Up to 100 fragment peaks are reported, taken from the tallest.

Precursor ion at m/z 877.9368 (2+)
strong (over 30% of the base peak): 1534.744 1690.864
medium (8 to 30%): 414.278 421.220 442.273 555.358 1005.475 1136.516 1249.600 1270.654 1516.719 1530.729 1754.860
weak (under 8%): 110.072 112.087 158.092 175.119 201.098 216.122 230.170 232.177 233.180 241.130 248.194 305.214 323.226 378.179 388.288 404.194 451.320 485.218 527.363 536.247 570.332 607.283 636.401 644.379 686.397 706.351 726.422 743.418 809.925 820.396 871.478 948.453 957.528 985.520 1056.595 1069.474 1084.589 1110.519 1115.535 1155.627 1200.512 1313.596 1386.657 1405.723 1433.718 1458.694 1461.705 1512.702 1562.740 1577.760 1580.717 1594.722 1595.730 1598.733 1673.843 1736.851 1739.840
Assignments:
175.119 y1
485.218 y3
1069.474 y9
1200.512 y10
1313.596 y11
442.273 b1
555.358 b2
686.397 b3
743.418 b4
871.478 b5
985.520 b6
1084.589 b7
1155.627 b8
1270.654 b9
1433.718 b10
158.092 y1-NH3
421.220 y3-CH4SO
536.247 y4-CH4SO
607.283 y5-CH4SO
706.351 y6-CH4SO
820.396 y7-CH4SO
948.453 y8-CH4SO
1005.475 y9-CH4SO
1136.516 y10-CH4SO
1249.600 y11-CH4SO
1562.740 b11-H2O
414.278 a1
527.363 a2
957.528 a6
1056.595 a7
1405.723 a10
1754.860 prec
110.072 imm H
112.087 imm R-NH3
305.214 cleaved tag
Leading candidate: [TMTpro]-HIMGQNVADYM[Oxidation]R
Assignment confidence: near certain
Alternative assignments: none found
PTMs: a TMTpro tag on the N-terminus and oxidation on M11 | Molecular formula: C68[13C]7H120N20[15N]2O22S2 | Monoisotopic mass: 1753.8565 Da | Cleavages seen: 11 of 11 | Protein match: 60S ribosomal protein L5 (RPL5, A0A9F2R5Y4) | Protein's organism: Python bivittatus | Observed mass: 1753.859 Da | Order taken from the database: none

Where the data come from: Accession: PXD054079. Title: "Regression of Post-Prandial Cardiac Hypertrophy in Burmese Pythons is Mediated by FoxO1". Sample organism: Python bivittatus. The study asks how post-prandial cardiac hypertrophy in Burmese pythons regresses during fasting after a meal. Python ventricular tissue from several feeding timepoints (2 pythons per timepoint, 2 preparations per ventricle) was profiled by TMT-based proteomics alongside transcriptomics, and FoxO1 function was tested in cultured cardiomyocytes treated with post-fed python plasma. Proteolysis was carried out with trypsin. The instrument used was Q Exactive HF-X. Peaks come from MaxQuant's processed lists, in which most multiply charged fragments are given as 1+.